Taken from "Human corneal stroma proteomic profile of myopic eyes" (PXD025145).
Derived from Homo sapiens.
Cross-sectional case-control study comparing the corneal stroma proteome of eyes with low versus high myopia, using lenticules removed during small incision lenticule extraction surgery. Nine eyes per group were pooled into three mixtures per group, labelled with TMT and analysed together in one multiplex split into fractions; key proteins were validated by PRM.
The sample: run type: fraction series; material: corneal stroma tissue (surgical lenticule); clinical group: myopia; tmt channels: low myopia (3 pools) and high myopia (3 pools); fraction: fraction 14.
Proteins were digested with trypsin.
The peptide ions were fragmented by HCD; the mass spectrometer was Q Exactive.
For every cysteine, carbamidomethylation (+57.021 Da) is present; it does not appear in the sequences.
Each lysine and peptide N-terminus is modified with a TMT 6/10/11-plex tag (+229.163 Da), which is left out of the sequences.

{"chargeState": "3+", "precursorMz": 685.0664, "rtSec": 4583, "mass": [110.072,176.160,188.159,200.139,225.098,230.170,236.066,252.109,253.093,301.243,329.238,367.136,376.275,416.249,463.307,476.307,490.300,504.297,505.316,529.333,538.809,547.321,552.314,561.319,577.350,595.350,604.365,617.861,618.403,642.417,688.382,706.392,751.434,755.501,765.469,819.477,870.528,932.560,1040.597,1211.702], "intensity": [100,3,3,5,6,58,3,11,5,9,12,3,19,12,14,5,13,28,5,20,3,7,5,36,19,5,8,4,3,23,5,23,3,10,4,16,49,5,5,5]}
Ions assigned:
110.072 → imm(H)
230.170 → whole tag
870.528 → b_5
561.319 → b_7++
504.297 → b_6++
706.392 → y_4
642.417 → b_3
529.333 → b_2
577.350 → y_3
376.275 → y_1
819.477 → y_5
463.307 → y_2
416.249 → b_1
252.109 → internal-HN
755.501 → b_4
225.098 → internal-DH-CO
552.314 → b_7-H2O++
932.560 → y_6
688.382 → y_4-H2O
253.093 → internal-DH
617.861 → b_8++
367.136 → internal-DHN
Candidates, best first:
1. WLILDHNLLENSK	confident, 99%
Elemental formula: C89[13C]8H155N21[15N]2O25
Mass error: +0.0 ppm
Bond coverage: 12 of 12
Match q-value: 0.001
Source protein: Lumican (LUM, P51884)
Residues: 94-106
Precursor neutral mass: 2052.177 Da
Termini: one end was not made by the enzyme
Order not shown by the fragments: none